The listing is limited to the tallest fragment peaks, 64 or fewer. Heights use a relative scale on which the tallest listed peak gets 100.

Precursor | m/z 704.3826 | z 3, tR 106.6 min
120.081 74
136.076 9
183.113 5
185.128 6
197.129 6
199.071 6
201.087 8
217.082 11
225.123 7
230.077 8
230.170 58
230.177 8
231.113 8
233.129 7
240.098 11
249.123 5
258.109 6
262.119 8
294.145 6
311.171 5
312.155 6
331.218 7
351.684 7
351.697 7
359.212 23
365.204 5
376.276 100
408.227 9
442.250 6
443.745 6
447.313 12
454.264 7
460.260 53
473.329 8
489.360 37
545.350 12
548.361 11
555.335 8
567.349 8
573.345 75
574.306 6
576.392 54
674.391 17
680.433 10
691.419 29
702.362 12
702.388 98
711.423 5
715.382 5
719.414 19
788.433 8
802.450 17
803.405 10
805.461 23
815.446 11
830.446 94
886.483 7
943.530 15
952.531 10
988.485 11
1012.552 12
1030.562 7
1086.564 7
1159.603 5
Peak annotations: 376.276 y1, 702.388 b4, 830.446 b5, 573.345 b3, 120.081 F immonium, 230.170 cleaved tag, 576.392 y3, 460.260 b2, 489.360 y2, 691.419 y4, 805.461 y5, 359.212 b1, 802.450 a5, 674.391 y4-NH3, 943.530 b6, 545.350 a3, 1012.552 b7-H2O, 240.098 int(EQ-H2O), 217.082 int(SE), 952.531 y6, 230.077 int(ND), 788.433 y5-NH3, 262.119 int(FN), 555.335 b3-H2O, 1030.562 b7, 331.218 a1, 199.071 int(SE-H2O), 258.109 int(EQ), 442.250 b2-H2O, 1159.603 b8
Putative peptide: [+229.1629]-ETLEQLSEFNDSLK[+229.1629] [0.99]
Calculated mass: 2110.1200 Da
Precursor error: +2.8 ppm
Organism: Homo sapiens
Precursor neutral mass: 2110.126 Da
Stretches of unproven order: none

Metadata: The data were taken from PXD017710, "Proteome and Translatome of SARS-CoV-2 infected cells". Sample source (organism): Homo sapiens. Sample conditions: run type: fraction series; material: cells; fraction: 3. Enzyme used for proteolysis: trypsin. Spectra from Q Exactive HF, fragmentation method HCD.